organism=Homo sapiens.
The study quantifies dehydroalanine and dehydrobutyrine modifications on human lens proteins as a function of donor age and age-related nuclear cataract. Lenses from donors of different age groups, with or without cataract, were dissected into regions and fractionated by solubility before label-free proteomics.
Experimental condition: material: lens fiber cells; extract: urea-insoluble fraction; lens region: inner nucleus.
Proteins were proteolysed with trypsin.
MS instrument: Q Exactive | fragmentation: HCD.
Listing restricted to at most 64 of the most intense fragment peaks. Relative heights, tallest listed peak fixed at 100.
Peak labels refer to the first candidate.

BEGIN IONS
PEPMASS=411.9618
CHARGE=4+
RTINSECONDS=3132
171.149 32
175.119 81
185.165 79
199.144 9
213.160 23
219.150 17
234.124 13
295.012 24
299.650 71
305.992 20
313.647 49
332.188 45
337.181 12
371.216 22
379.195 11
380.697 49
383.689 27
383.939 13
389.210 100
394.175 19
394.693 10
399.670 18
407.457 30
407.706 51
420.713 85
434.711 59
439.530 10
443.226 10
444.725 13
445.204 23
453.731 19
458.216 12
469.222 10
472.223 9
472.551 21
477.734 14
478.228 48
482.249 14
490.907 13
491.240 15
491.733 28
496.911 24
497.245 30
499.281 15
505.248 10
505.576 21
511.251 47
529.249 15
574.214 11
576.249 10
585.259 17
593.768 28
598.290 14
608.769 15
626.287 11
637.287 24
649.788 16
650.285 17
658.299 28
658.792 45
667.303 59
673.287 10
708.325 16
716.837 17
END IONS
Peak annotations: 175.119 is y1 +R, 332.188 is y5++, 389.210 is y6++ +N, 453.731 is y7++ +E, 593.768 is y9++ +E[Cation:Ca]L, 667.303 is y10++ +F, 445.204 is y10+++, 716.837 is y11++ +V, 478.228 is y11+++, 511.251 is y12+++ +V, 383.689 is y12++++, 213.160 is b2 +LV, 626.287 is b5 +VFE[Cation:Ca], 371.216 is y3-NH3, 380.697 is y6-NH3++, 444.725 is y7-H2O++, 585.259 is y9-NH3++, 658.299 is y10-H2O++, 658.792 is y10-NH3++, 708.325 is y11-NH3++, 185.165 is a2, 598.290 is a5, 407.457 is precursor-H2O++++, 407.706 is precursor-NH3++++, 171.149 is internal VV-CO, 199.144 is internal VV, 383.939 is y12++++ iso1
Top candidate: LVVFELENFQGRR plus a calcium ion in place of two protons (+37.947 Da), site not determined
Chance of being right: 90%
Source protein: Beta-crystallin B1 (CRYBB1, P53674)
Protein positions: 61-73
Species: Homo sapiens
Observed mass: 1643.818 Da